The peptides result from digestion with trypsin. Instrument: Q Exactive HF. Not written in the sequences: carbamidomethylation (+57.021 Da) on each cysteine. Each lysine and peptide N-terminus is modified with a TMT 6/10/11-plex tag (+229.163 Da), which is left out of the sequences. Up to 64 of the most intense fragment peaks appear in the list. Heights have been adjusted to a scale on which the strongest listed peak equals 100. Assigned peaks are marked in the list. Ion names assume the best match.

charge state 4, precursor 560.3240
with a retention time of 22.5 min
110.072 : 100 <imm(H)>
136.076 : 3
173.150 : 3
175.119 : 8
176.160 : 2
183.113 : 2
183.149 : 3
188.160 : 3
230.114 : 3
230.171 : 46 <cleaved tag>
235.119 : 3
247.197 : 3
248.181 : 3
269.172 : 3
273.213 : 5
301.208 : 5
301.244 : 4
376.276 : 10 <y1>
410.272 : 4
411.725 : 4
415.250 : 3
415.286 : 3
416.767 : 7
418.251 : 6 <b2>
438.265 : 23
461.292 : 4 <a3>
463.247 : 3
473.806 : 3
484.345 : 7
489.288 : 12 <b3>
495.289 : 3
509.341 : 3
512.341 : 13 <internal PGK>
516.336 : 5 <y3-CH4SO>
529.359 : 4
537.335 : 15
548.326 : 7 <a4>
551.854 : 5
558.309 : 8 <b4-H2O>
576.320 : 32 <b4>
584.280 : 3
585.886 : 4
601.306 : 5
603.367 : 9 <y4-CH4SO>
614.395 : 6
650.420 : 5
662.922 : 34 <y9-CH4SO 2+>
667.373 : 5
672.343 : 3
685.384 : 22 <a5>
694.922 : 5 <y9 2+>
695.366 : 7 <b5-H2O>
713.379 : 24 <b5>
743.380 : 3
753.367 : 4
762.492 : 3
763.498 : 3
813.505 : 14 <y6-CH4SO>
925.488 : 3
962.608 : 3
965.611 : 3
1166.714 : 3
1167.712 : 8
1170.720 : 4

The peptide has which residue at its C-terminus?
K = lysine.

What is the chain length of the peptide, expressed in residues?
Its length is 15 residues.

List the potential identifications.
- TSASHHPGKPLSGM[Oxidation]K: near certain

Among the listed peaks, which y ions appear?
y1 and y9.

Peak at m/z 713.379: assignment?
At m/z 713.379: b5, corresponding to the first 5 residues (TSASH), charge 1+.